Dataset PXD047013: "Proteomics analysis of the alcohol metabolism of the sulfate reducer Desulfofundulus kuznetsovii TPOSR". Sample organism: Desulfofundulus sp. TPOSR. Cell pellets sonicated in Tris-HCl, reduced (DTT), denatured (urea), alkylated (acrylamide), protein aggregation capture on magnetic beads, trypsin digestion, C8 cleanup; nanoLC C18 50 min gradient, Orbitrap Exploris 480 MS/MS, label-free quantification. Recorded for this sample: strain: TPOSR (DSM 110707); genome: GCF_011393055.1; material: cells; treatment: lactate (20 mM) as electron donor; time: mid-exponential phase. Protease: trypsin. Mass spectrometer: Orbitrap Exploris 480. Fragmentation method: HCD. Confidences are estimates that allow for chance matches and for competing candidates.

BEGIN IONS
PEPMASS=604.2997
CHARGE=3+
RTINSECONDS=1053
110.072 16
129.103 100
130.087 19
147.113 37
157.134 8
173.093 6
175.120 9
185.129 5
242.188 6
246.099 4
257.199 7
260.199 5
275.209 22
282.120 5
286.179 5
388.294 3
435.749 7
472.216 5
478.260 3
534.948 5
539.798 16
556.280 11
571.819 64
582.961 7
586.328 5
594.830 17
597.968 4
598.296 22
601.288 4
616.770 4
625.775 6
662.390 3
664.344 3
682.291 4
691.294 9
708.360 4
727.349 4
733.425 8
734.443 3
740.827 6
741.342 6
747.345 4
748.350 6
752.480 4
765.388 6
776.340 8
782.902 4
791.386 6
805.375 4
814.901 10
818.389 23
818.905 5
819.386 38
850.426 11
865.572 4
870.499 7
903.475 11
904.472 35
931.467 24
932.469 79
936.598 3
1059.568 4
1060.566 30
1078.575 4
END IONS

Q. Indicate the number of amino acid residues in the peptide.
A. The peptide is 17 residues long.

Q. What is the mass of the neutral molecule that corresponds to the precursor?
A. First m/z − 1.00728, then × 3: 1809.877 Da.

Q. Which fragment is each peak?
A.
129.10 y1-H2O
147.11 y1
598.30 prec-H2O^3
130.09 y1-NH3
110.07 imm. H
556.28 y15^3
691.29 b13^2
733.43 y7
776.34 b15^2
582.96 prec-CH4SO^3
870.50 y8
435.75 y8^2
740.83 b14^2
625.78 b12^2
242.19 y2-H2O
765.39 y14^2
282.12 b3
260.20 y2
682.29 b13-H2O^2
708.36 y13^2
616.77 b12-H2O^2
662.39 y6

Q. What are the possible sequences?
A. {"GSHNANNM[Oxidation]VHATMVALK": 0.99}